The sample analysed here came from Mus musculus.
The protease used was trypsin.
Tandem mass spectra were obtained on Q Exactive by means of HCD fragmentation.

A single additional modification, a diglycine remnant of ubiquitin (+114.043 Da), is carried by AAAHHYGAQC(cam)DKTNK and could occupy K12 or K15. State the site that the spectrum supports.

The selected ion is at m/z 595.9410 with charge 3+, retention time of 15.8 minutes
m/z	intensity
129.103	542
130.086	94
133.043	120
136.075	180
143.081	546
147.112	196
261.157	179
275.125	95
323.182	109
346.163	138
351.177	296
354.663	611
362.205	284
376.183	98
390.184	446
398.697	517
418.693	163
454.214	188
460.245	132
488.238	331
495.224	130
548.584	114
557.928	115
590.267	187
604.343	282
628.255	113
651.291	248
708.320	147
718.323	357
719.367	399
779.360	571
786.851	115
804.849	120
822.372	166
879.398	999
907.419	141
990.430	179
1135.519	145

Localization to K12 is in line with y(1)+ at 147.112 and y(3)+ at 362.205; localization to K15 is not. K12 is the modified position, so the peptide reads AAAHHYGAQC(cam)DK(gg)TNK.

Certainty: near certain
What each peak is: 147.112: y(1)+; 261.157: y(2)+; 362.205: y(3)+; 604.343: y(4)+; 719.367: y(5)+; 879.398: y(6)+; 1135.519: y(9)+; 718.323: y(11)++; 786.851: y(12)++; 822.372: y(13)++; 548.584: y(13)+++; 143.081: b(2)+; 351.177: b(4)+; 488.238: b(5)+; 651.291: b(6)+; 708.320: b(7)+; 354.663: b(7)++; 779.360: b(8)+; 390.184: b(8)++; 907.419: b(9)+; 454.214: b(9)++; 129.103: y(1)-H2O+; 130.086: y(1)-NH3+; 990.430: y(7)-NH3+; 495.224: y(7)-H2O++; 323.182: a(4)+; 460.245: a(5)+; 590.267: p-NH3+++; 275.125: HH internal; 346.163: AHH internal; 133.043: imm(C(cam)); 136.075: imm(Y)